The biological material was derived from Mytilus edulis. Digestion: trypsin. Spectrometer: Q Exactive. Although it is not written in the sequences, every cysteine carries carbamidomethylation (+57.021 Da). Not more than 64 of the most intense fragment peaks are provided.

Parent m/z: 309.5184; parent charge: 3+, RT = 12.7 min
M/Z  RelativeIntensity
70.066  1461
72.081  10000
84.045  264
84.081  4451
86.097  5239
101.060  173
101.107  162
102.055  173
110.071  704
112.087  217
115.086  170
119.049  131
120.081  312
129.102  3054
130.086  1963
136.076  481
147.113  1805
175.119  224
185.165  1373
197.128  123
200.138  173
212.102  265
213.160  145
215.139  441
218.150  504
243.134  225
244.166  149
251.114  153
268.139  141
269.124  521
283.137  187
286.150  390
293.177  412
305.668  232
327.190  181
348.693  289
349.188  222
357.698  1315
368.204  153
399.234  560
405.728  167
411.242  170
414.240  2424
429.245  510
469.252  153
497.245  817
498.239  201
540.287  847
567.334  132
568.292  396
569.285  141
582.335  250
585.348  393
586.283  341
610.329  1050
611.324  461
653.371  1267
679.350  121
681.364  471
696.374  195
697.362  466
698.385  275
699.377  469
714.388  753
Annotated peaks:
- y1 +K, 147.11
- y2 +A, 218.15
- y4 +PN, 429.25
- y5 +R, 585.35
- y5^2+, 293.18
- y6 +E, 714.39
- y6^2+, 357.70
- y7^2+ +L, 414.24
- b2 +VL, 213.16
- y1-H2O, 129.10
- y1-NH3, 130.09
- y2-H2O, 200.14
- y6-H2O, 696.37
- y6-NH3, 697.36
- y6-H2O^2+, 348.69
- y6-NH3^2+, 349.19
- y7-NH3^2+, 405.73
- a2, 185.17
- PN internal, 212.10
- LE-CO internal, 215.14
- LE internal, 243.13
- ER-H2O internal, 268.14
- PNA internal, 283.14
- ER internal, 286.15
- RPN internal, 368.20
- LER internal, 399.23
- ERPN internal, 497.25
- imm. P, 70.07
- imm. V, 72.08
- imm. E-H2O, 84.05
- imm. K-NH3, 84.08
- imm. L/I, 86.10
- imm. K, 101.11
- imm. E, 102.06
- imm. R-NH3, 112.09
Candidate peptides:
* VLERPNAK | 0.99
Mass error: -1.2 ppm; Cleavages seen: 6 of 7; Observed mass: 925.533 Da